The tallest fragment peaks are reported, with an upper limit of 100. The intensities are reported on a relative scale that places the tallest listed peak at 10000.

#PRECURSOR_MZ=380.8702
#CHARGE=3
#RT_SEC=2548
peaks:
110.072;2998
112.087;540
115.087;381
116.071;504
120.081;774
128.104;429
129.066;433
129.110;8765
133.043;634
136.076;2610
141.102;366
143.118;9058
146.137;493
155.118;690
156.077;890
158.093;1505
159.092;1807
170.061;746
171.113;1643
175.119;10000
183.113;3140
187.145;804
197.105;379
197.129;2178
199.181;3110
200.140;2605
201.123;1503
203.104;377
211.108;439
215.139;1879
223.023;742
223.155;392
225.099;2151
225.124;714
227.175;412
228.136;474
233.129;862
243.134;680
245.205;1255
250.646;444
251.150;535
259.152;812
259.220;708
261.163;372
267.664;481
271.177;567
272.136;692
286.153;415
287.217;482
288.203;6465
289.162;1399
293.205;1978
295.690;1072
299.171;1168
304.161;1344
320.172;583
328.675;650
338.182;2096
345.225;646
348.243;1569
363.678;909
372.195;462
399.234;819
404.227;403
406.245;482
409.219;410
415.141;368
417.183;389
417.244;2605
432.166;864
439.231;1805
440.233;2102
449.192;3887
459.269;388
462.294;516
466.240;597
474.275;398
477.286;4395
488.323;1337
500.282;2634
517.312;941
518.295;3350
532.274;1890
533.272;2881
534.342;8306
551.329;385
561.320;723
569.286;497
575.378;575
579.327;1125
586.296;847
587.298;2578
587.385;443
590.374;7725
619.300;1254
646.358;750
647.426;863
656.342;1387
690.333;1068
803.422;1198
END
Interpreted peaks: {"175.119": "y1", "289.162": "y2", "449.192": "y3", "225.099": "y3^2", "619.300": "y5", "690.333": "y6", "803.422": "y7", "201.123": "b2", "338.182": "b3", "579.327": "b6", "158.093": "y1-NH3", "272.136": "y2-NH3", "432.166": "y3-NH3", "183.113": "b2-H2O", "320.172": "b3-H2O", "561.320": "b6-H2O", "551.329": "a6", "409.219": "int. SHIA", "110.072": "imm(H)", "112.087": "imm(R-NH3)", "133.043": "imm(C(cam))"}
Suggested sequence: LSHIAGLC[+57.0215]NR
ID confidence: very strong
Modifications: carbamidomethylation on C8 | Chemical formula: C47H81N17O14S | Calculated mass: 1139.5870 Da | Mass error: +1.6 ppm | Cleavages seen: 8 of 9 | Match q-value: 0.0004 | From protein: Sodium/potassium-transporting ATPase subunit alpha-3 (ATP1A3, P13637) | Taxon: Homo sapiens | Cleavage: one end was not made by the enzyme

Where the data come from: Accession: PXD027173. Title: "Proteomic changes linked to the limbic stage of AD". This sample is of Homo sapiens origin. Experimental condition: material: brain tissue, entorhinal cortex; clinical group: Alzheimer's disease (Braak stage III-IV); extract: NAS-d3 chemical acetylation, unenriched peptides (global proteome and acetylome). Cleaved with trypsin. Measured on Q Exactive HF (HCD).